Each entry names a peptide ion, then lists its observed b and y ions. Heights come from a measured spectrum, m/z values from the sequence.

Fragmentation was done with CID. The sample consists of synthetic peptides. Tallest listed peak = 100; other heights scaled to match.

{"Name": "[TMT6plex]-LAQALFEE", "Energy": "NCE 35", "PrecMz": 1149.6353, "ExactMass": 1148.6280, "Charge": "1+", "data": [[343.254, 5, "b1"], [414.291, 12, "b2"], [542.350, 38, "b3"], [613.387, 57, "b4"], [726.471, 86, "b5"], [807.388, 1, "y7"], [873.540, 79, "b6"], [1002.582, 100, "b7"]]}

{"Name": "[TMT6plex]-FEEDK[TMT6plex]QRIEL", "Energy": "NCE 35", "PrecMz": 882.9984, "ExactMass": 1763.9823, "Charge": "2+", "data": [[377.239, 7, "b1"], [506.281, 12, "b2"], [508.327, 31, "y6 2+"], [530.330, 3, "y4"], [554.308, 3, "b5 2+"], [565.840, 7, "y7 2+"], [618.337, 2, "b6 2+"], [630.361, 7, "y8 2+"], [635.324, 15, "b3"], [658.388, 3, "y5"], [694.883, 5, "y9 2+"], [696.388, 24, "b7 2+"], [750.351, 100, "b4"], [752.930, 58, "b8 2+"], [817.451, 89, "b9 2+"], [1015.646, 93, "y6"], [1107.609, 3, "b5"], [1130.673, 12, "y7"], [1235.667, 2, "b6"], [1259.716, 8, "y8"], [1388.758, 6, "y9"]]}

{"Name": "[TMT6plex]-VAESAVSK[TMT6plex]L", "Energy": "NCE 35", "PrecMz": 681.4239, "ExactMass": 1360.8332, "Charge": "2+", "data": [[329.239, 47, "b1"], [400.276, 32, "b2"], [489.360, 22, "y2"], [517.308, 2, "y8 2+"], [529.318, 67, "b3"], [576.392, 67, "y3"], [615.877, 86, "b8 2+"], [616.350, 87, "b4"], [675.460, 22, "y4"], [687.387, 30, "b5"], [746.497, 30, "y5"], [786.456, 48, "b6"], [833.529, 80, "y6"], [873.488, 17, "b7"], [962.572, 36, "y7"], [1033.609, 100, "y8"]]}

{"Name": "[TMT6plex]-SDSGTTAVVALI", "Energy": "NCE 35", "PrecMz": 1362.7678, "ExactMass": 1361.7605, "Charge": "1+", "data": [[432.229, 5, "b2"], [519.261, 1, "b3"], [576.283, 2, "b4"], [677.330, 5, "b5"], [778.378, 9, "b6"], [849.415, 33, "b7"], [948.484, 74, "b8"], [1046.573, 1, "y11"], [1047.552, 83, "b9"], [1118.589, 95, "b10"], [1231.673, 100, "b11"]]}

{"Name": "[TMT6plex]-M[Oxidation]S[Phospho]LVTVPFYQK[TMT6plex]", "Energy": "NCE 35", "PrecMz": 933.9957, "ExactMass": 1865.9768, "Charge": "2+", "data": [[376.276, 10, "y1"], [377.206, 5, "b1"], [456.263, 1, "y5 2+"], [504.334, 3, "y2"], [544.204, 2, "b2"], [657.288, 4, "b3"], [667.398, 6, "y3"], [745.896, 9, "y10 2+"], [756.356, 27, "b4"], [814.466, 2, "y4"], [857.404, 4, "b5"], [911.519, 100, "y5"], [956.473, 3, "b6"], [1010.587, 17, "y6"], [1111.635, 35, "y7"], [1200.594, 2, "b8"], [1210.703, 18, "y8"], [1323.787, 14, "y9"], [1490.786, 2, "y10"], [1491.716, 3, "b10"]]}

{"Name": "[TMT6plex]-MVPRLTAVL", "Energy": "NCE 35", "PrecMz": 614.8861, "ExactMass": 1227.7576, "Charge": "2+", "data": [[231.170, 4, "y2"], [302.207, 1, "y3"], [357.220, 10, "b4 2+"], [361.211, 18, "b1"], [413.762, 3, "b5 2+"], [460.279, 26, "b2"], [464.286, 7, "b6 2+"], [499.805, 31, "b7 2+"], [516.339, 3, "y5"], [549.339, 100, "b8 2+"], [557.332, 8, "b3"], [672.440, 2, "y6"], [713.433, 2, "b4"], [769.493, 28, "y7"], [868.561, 20, "y8"], [927.565, 5, "b6"], [998.602, 7, "b7"], [1097.670, 4, "b8"]]}

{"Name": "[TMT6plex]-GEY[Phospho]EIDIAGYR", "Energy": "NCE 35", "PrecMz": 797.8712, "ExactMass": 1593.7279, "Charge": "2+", "data": [[287.192, 2, "b1"], [338.182, 2, "y2"], [395.204, 6, "y3"], [416.234, 6, "b2"], [466.241, 11, "y4"], [579.325, 100, "y5"], [659.264, 5, "b3"], [694.352, 7, "y6"], [788.307, 26, "b4"], [807.436, 6, "y7"], [901.391, 10, "b5"], [936.479, 13, "y8"], [1016.418, 98, "b6"], [1129.502, 14, "b7"], [1179.508, 5, "y9"], [1200.539, 10, "b8"], [1257.560, 5, "b9"], [1308.551, 1, "y10"], [1420.624, 6, "b10"]]}

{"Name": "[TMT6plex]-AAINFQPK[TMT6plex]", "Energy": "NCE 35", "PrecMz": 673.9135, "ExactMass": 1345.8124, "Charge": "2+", "data": [[301.207, 14, "b1"], [372.244, 28, "b2"], [376.276, 11, "y1"], [473.328, 100, "y2"], [485.328, 25, "b3"], [599.371, 28, "b4"], [601.387, 9, "y3"], [746.440, 19, "b5"], [748.456, 17, "y4"], [862.498, 33, "y5"], [874.498, 75, "b6"], [975.582, 14, "y6"], [1046.620, 15, "y7"]]}

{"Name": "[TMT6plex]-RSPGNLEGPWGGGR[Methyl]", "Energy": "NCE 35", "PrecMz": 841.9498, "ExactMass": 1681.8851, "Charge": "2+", "data": [[303.178, 2, "y3"], [350.680, 3, "y7 2+"], [360.199, 3, "y4"], [386.271, 15, "b1"], [471.743, 3, "y9 2+"], [473.303, 11, "b2"], [492.277, 6, "b7 2+"], [520.788, 4, "b8 2+"], [528.765, 4, "y10 2+"], [546.278, 2, "y5"], [569.314, 11, "b9 2+"], [570.356, 5, "b3"], [605.802, 3, "y12 2+"], [627.378, 16, "b4"], [643.331, 10, "y6"], [649.318, 1, "y13 2+"], [662.354, 18, "b10 2+"], [690.865, 12, "b11 2+"], [700.353, 100, "y7"], [719.375, 11, "b12 2+"], [741.421, 30, "b5"], [747.886, 23, "b13 2+"], [829.395, 11, "y8"], [854.505, 13, "b6"], [942.479, 11, "y9"], [983.547, 89, "b7"], [1040.569, 12, "b8"], [1056.522, 7, "y10"], [1113.544, 6, "y11"], [1137.621, 3, "b9"], [1210.596, 35, "y12"], [1297.628, 30, "y13"], [1323.701, 6, "b10"], [1380.722, 2, "b11"], [1437.744, 5, "b12"], [1494.765, 12, "b13"]]}

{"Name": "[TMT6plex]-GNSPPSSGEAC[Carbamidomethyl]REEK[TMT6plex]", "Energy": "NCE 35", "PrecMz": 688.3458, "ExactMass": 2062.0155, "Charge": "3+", "data": [[287.192, 6, "b1"], [376.276, 42, "y1"], [395.735, 4, "y4 2+"], [401.235, 21, "b2"], [475.750, 6, "y5 2+"], [488.267, 40, "b3"], [505.318, 22, "y2"], [511.269, 82, "y6 2+"], [575.790, 4, "y7 2+"], [585.319, 10, "b4"], [604.301, 16, "y8 2+"], [634.361, 66, "y3"], [647.817, 18, "y9 2+"], [715.338, 15, "b12 2+"], [739.859, 18, "y11 2+"], [769.404, 6, "b6"], [779.859, 28, "b13 2+"], [788.385, 100, "y12 2+"], [790.462, 7, "y4"], [831.901, 55, "y13 2+"], [844.381, 37, "b14 2+"], [856.436, 9, "b7"], [888.923, 28, "y14 2+"], [913.458, 4, "b8"], [950.493, 3, "y5"], [1021.530, 3, "y6"], [1042.500, 42, "b9"], [1113.537, 7, "b10"], [1150.572, 3, "y7"], [1273.568, 3, "b11"], [1478.711, 1, "y11"]]}

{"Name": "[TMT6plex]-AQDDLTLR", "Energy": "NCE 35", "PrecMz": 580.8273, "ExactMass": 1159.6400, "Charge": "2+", "data": [[175.119, 6, "y1"], [288.203, 2, "y2"], [301.207, 6, "b1"], [389.251, 2, "y3"], [429.266, 6, "b2"], [502.335, 98, "y4"], [544.293, 59, "b3"], [617.362, 55, "y5"], [659.320, 100, "b4"], [732.389, 4, "y6"], [772.404, 13, "b5"], [860.447, 7, "y7"], [873.452, 18, "b6"], [986.536, 12, "b7"]]}

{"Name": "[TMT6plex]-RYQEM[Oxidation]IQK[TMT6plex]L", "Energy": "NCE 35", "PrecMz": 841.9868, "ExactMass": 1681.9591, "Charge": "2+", "data": [[386.271, 24, "b1"], [489.360, 34, "y2"], [549.335, 7, "b2"], [617.418, 28, "y3"], [649.355, 3, "y8 2+"], [677.393, 17, "b3"], [730.502, 52, "y4"], [776.440, 62, "b8 2+"], [806.436, 100, "b4"], [877.538, 38, "y5"], [953.471, 7, "b5"], [1006.580, 7, "y6"], [1066.555, 10, "b6"], [1134.639, 7, "y7"], [1194.614, 17, "b7"], [1297.702, 21, "y8"]]}

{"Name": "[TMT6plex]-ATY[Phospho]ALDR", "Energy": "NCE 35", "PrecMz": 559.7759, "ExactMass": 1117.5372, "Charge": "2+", "data": [[175.119, 33, "y1"], [290.146, 15, "y2"], [301.207, 11, "b1"], [402.255, 9, "b2"], [403.230, 14, "y3"], [474.267, 14, "y4"], [645.285, 16, "b3"], [716.322, 25, "b4"], [717.297, 14, "y5"], [818.344, 14, "y6"], [829.406, 38, "b5"], [944.433, 100, "b6"]]}

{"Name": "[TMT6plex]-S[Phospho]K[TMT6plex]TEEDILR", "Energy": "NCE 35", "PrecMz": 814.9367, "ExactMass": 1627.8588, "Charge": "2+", "data": [[288.203, 9, "y2"], [397.169, 12, "b1"], [401.287, 100, "y3"], [516.314, 40, "y4"], [557.283, 4, "b5 2+"], [614.797, 12, "b6 2+"], [616.856, 32, "y8 2+"], [645.357, 48, "y5"], [671.339, 10, "b7 2+"], [727.881, 29, "b8 2+"], [754.426, 6, "b2"], [774.399, 58, "y6"], [855.474, 9, "b3"], [875.447, 12, "y7"], [984.517, 15, "b4"], [1113.559, 29, "b5"], [1228.586, 52, "b6"], [1232.705, 18, "y8"], [1341.670, 12, "b7"], [1454.754, 8, "b8"]]}